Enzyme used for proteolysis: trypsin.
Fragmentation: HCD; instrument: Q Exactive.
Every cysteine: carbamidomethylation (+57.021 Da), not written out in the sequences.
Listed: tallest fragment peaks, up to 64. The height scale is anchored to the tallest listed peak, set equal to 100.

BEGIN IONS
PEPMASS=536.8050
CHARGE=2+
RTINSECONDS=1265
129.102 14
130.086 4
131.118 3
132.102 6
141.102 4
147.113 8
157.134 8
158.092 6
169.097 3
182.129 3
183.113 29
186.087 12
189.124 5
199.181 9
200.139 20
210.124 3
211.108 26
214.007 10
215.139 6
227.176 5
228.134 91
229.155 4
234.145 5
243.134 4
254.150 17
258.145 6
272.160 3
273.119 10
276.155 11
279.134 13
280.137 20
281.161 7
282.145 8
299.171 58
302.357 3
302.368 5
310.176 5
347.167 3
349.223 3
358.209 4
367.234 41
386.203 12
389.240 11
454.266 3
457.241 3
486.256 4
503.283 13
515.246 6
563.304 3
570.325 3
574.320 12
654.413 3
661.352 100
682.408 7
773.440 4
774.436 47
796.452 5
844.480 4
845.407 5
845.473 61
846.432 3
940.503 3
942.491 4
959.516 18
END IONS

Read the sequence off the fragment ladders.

Neutral precursor mass: 1071.595 Da, from m/z 536.8050 at charge 2+.

Series: y; read from: C-terminus; start: water plus a proton (19.018):
y1 147.113: +128.095 = K
y2 276.155: +129.042 = E
y3 389.240: +113.085 = L/I
y4 503.283: +114.043 = N
y5 574.320: +71.037 = A
y6 661.352: +87.032 = S
y7 774.436: +113.084 = L/I
y8 845.473: +71.037 = A
y9 959.516: +114.043 = N
Intact peptide (MH+) less the final y ion: 113.09 = L/I

b ladder, starting at 1.007 for a proton, read from the N-terminus:
b2 228.134: +227.127 = a gap, perhaps A + R, or L/I + N, or Q + V
b3 299.171: +71.037 = A
b ion 570.325: +271.154 = an open gap

matched_peptide = LNAISANLEK; calculated_mass = 1071.592 Da. The ladders do not distinguish L from I.

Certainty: very high
Fragment annotation: y1-H2O 129.10 | y1-NH3 130.09 | y1 147.11 | int NA-CO 158.09 | int NA 186.09 | a2 200.14 | b2-H2O 210.12 | b2-NH3 211.11 | int LE-CO 215.14 | b2 228.13 | int LE 243.13 | int AIS-H2O 254.15 | y2-H2O 258.15 | int AIS 272.16 | int SAN 273.12 | y2 276.16 | b3-H2O 281.16 | b3-NH3 282.15 | b3 299.17 | int NAIS 386.20 | y3 389.24 | y4-NH3 486.26 | y4 503.28 | b6 570.33 | y5 574.32 | y6 661.35 | y7 774.44 | y8 845.47 | y9-NH3 942.49 | y9 959.52